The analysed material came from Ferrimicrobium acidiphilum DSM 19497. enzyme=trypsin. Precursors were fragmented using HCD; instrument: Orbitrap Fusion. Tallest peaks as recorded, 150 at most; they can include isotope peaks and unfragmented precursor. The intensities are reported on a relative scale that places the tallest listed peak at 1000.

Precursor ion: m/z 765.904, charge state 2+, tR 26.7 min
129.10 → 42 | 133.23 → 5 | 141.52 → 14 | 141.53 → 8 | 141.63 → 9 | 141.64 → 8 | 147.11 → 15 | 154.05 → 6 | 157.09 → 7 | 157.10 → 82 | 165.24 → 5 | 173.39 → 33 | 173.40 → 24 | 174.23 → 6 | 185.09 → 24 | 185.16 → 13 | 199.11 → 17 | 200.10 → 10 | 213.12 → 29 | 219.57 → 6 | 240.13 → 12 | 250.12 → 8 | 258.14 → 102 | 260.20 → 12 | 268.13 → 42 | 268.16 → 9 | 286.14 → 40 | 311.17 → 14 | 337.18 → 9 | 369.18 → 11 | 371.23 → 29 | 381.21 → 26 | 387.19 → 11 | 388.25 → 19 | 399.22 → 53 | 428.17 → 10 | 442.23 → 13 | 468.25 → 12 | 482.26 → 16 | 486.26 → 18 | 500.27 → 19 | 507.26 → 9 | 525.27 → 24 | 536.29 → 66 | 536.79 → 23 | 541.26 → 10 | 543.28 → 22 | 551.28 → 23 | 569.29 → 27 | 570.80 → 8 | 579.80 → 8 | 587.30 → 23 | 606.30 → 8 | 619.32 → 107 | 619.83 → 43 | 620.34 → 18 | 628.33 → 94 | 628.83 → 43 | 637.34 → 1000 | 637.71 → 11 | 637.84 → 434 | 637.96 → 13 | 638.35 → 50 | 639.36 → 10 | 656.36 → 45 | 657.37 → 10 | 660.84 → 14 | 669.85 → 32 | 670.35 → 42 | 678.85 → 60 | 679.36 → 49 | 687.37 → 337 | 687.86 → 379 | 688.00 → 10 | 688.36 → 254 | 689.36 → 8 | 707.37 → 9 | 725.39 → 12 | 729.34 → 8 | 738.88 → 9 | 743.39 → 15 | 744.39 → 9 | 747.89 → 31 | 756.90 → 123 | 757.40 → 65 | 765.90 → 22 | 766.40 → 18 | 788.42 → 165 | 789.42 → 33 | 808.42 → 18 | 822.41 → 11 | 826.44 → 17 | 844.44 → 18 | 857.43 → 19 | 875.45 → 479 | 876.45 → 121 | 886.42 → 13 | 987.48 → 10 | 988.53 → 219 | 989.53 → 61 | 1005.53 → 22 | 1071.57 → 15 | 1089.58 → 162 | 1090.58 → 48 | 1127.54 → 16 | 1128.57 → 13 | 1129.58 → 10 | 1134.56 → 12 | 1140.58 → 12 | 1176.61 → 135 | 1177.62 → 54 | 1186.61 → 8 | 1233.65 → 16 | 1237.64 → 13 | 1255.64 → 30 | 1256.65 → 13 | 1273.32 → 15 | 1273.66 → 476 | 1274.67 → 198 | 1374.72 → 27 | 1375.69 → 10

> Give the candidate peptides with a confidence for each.
GVTPSTLSTPSDQLK
Estimated confidence: confident
Next best: nothing close

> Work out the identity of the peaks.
[(129.10, "a2"), (147.11, "y1"), (157.10, "b2"), (185.09, "internal PS"), (199.11, "internal TP"), (240.13, "b3-H2O"), (258.14, "b3"), (260.20, "y2"), (268.13, "internal TPS-H2O"), (286.14, "internal TPS"), (337.18, "b4-H2O"), (371.23, "y3-NH3"), (387.19, "internal TPST"), (388.25, "y3"), (399.22, "internal PSTL"), (442.23, "b5"), (486.26, "y4-NH3"), (525.27, "b6-H2O"), (536.29, "y10-H2O++"), (536.79, "y10-H2O++ isotope"), (541.26, "internal PSDQL"), (543.28, "b6"), (579.80, "y11-H2O++"), (587.30, "internal PSTLST"), (628.33, "y12-H2O++"), (628.83, "y12-H2O++ isotope"), (637.34, "y12++"), (637.84, "y12++ isotope"), (638.35, "b7-H2O"), (639.36, "b7-H2O isotope"), (656.36, "b7"), (657.37, "b7 isotope"), (678.85, "y13-H2O++"), (679.36, "y13-H2O++ isotope"), (687.37, "y6"), (687.86, "y13++"), (688.36, "y13++ isotope"), (743.39, "b8"), (744.39, "b8 isotope"), (756.90, "prec-H2O++"), (757.40, "prec-H2O++ isotope"), (765.90, "prec++"), (766.40, "prec++ isotope"), (788.42, "y7"), (789.42, "y7 isotope"), (826.44, "b9-H2O"), (844.44, "b9"), (857.43, "y8-H2O"), (875.45, "y8"), (876.45, "y8 isotope"), (988.53, "y9"), (989.53, "y9 isotope"), (1071.57, "y10-H2O"), (1089.58, "y10"), (1090.58, "y10 isotope"), (1176.61, "y11"), (1177.62, "y11 isotope"), (1255.64, "y12-H2O"), (1256.65, "y12-H2O isotope"), (1273.66, "y12"), (1274.67, "y12 isotope"), (1374.72, "y13")]